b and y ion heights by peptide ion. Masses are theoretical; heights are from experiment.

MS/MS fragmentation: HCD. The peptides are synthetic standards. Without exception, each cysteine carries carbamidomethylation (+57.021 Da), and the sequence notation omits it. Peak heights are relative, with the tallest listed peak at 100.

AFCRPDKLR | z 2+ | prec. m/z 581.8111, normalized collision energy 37
175.119, 100 = y1+
219.113, 16 = b2+
288.203, 10 = y2+
379.143, 11 = b3+
416.298, 94 = y3+
472.758, 7 = y7++
494.755, 7 = b8++
531.325, 5 = y4+
535.245, 23 = b4+
546.293, 9 = y8++
628.378, 69 = y5+
747.324, 82 = b6+
875.419, 25 = b7+
988.503, 20 = b8+

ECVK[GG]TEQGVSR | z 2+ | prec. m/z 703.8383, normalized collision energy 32
175.119, 6 = y1+
262.151, 13 = y2+
290.081, 26 = b2+
361.219, 6 = y3+
418.241, 21 = y4+
509.767, 16 = y8++
546.299, 19 = y5+
559.302, 8 = y9++
675.342, 32 = y6+
776.390, 100 = y7+
1018.528, 63 = y8+
1117.596, 27 = y9+

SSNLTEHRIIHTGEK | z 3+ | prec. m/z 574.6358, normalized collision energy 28
147.113, 11 = y1+
175.071, 21 = b2+
289.114, 14 = b3+
333.177, 3 = y3+
402.198, 6 = b4+
434.225, 8 = y4+
463.228, 4 = b8++
477.280, 4 = y8++
519.770, 3 = b9++
545.809, 17 = y9++
571.283, 10 = y5+
576.312, 3 = b10++
610.331, 17 = y10++
632.289, 1 = b6+
644.841, 6 = b11++
660.855, 100 = y11++
684.367, 3 = y6+
717.397, 46 = y12++
774.418, 99 = y13++
788.397, 11 = b14++
817.934, 17 = y14++

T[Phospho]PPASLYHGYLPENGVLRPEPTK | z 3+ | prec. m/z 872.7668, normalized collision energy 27
147.113, 14 = y1+
345.213, 23 = y3+
555.817, 12 = y10++
571.309, 7 = y5+
668.865, 70 = y12++
725.407, 16 = y13++
727.410, 9 = y6+
806.938, 9 = y14++
835.449, 37 = y15++
903.979, 30 = y16++
985.510, 23 = y17++
1042.052, 16 = y18++
1085.568, 30 = y19++
1110.627, 9 = y10+
1121.087, 37 = y20++
1169.613, 100 = y21++
1218.140, 9 = y22++
1336.722, 47 = y12+